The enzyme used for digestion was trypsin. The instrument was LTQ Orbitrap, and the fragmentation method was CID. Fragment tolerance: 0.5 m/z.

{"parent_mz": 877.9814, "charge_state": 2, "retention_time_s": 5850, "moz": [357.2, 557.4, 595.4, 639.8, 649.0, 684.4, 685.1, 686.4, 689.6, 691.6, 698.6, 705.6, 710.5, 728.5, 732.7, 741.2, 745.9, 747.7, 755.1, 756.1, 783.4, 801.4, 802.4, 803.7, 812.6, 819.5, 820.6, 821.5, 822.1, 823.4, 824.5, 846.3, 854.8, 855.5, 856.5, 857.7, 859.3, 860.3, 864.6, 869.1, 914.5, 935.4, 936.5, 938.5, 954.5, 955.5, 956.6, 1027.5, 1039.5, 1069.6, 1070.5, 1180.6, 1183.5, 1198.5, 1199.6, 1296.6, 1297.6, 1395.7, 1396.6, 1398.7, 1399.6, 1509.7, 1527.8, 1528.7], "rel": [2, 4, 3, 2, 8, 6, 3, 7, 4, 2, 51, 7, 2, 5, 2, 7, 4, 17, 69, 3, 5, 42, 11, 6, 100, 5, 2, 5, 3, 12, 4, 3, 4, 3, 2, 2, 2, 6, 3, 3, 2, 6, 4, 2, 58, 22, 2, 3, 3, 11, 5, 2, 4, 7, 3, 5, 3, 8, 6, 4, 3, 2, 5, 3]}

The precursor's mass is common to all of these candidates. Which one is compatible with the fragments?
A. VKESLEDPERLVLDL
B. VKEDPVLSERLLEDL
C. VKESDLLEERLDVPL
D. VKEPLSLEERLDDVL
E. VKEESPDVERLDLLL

A. Matched b and y ions: 19 for A, 5 for B, 6 for C, 6 for D and 5 for E.

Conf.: 0.99
Annotation: y6 = 728.5, y8 +PE = 954.5, y9 +D = 1069.6, y10 +E = 1198.5, y12 +SL = 1398.7, y13 +E = 1527.8, b3 +VKE = 357.2, b5 +SL = 557.4, b6 +E = 686.4, b7 +D = 801.4, b9 +PE = 1027.5, b10 +R = 1183.5, b11 +L = 1296.6, b12 +V = 1395.7, b12^2 = 698.6, b13^2 +L = 755.1, b14^2 +D = 812.6, y6-H2O = 710.5, y10-H2O = 1180.6, y13-H2O = 1509.7, b7-H2O = 783.4, parent-H2O^2 = 869.1, b7 isotope = 802.4, y8 isotope = 955.5, y9 isotope = 1070.5, y10 isotope = 1199.6, b11 isotope = 1297.6, b12 isotope = 1396.6, y12 isotope = 1399.6, y13 isotope = 1528.7